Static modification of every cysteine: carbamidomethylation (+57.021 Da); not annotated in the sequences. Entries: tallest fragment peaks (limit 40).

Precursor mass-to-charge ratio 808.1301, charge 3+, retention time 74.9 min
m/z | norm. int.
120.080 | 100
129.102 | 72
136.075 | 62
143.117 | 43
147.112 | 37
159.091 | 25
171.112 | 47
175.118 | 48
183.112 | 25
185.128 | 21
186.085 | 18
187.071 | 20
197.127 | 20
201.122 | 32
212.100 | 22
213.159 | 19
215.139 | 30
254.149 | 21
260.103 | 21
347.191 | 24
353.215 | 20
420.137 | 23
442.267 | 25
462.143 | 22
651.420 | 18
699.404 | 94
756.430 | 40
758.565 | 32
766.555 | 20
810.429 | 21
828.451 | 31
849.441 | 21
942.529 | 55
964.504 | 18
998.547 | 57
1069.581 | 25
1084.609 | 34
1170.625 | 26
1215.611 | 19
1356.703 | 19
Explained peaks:
* 120.08 = Imm-F
* 129.10 = y1-H2O
* 143.12 = a2
* 147.11 = y1
* 171.11 = b2
* 183.11 = int LS-H2O
* 185.13 = int AL
* 186.09 = int NA
* 201.12 = int LS
* 254.15 = int PGV
* 347.19 = y3
* 353.22 = b4-H2O
* 442.27 = b5
* 651.42 = int PLKQIA
* 699.40 = y7
* 810.43 = y8-H2O
* 828.45 = y8
* 942.53 = y18++
* 998.55 = y10
* 1069.58 = y11
Proposed sequence: VALSAPLKQIAFNAGLEPGVVAEK [90%]
Precursor error: +2.2 ppm; Explained intensity: 59%; Neutral mass: 2421.368 Da

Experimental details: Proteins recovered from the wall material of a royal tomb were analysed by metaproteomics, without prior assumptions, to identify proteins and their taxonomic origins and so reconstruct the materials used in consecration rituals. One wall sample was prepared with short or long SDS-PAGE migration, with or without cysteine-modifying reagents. The sample: material: tomb wall material. Protein cleavage by trypsin. The instrument used was Orbitrap Exploris 480.